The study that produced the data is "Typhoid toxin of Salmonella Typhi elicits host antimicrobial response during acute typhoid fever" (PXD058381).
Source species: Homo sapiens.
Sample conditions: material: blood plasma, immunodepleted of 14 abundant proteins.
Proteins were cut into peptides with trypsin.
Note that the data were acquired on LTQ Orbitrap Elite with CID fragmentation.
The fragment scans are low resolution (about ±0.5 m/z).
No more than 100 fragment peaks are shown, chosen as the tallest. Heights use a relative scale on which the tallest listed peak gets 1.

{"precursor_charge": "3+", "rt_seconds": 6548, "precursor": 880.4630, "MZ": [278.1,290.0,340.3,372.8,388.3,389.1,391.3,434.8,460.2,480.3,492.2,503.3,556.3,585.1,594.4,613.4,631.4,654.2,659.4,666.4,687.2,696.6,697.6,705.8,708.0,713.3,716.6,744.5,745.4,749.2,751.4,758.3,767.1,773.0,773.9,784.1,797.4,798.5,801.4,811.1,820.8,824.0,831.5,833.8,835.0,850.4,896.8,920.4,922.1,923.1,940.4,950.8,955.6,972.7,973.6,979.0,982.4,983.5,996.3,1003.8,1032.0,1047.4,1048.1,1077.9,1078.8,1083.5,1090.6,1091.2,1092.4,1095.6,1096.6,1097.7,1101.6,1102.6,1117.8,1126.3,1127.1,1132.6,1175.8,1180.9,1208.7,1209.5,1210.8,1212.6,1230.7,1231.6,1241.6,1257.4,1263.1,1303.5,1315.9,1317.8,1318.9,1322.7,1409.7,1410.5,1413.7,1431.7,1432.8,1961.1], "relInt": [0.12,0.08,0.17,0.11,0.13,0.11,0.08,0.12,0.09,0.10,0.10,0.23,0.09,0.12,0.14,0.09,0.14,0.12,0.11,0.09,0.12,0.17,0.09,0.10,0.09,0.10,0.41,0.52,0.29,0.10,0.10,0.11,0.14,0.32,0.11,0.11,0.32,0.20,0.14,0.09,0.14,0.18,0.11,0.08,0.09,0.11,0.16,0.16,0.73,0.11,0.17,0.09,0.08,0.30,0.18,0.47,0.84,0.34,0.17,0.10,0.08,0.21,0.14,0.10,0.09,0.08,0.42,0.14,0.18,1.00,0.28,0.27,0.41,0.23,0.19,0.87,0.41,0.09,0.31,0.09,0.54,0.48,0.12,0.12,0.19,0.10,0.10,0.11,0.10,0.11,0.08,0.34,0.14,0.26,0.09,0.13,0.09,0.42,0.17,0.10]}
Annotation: y3 = 388.3; y4 = 503.3; y5 = 631.4; y6 = 744.5; y6²⁺ = 372.8; y8 = 972.7; y9 = 1101.6; y10 = 1230.7; y11 = 1317.8; y11²⁺ = 659.4; y12 = 1431.7; y12²⁺ = 716.6; y13²⁺ = 773.0; y16²⁺ = 922.1; y17²⁺ = 979.0; y18²⁺ = 1047.4; y19²⁺ = 1090.6; y20²⁺ = 1126.3; y20³⁺ = 751.4; y21²⁺ = 1175.8; b2 = 290.0; b4 = 460.2; b7 = 797.4; b8²⁺ = 434.8; b9 = 982.4; b10 = 1095.6; b11 = 1208.7; b12 = 1322.7; b13 = 1409.7; y5-H2O = 613.4; y8-NH3 = 955.6; y12-H2O = 1413.7; b6-H2O = 666.4; b8-H2O = 850.4; b13-H2O²⁺ = 696.6; y6 iso1 = 745.4; b7 iso1 = 798.5; y8 iso1 = 973.6; b9 iso1 = 983.5; b10 iso1 = 1096.6; y9 iso1 = 1102.6; b11 iso1 = 1209.5; y10 iso1 = 1231.6; y11 iso1 = 1318.9; y12 iso1 = 1432.8
Call: [Formyl]-NFVASHIANILNSEELDIQDLKK [0.80]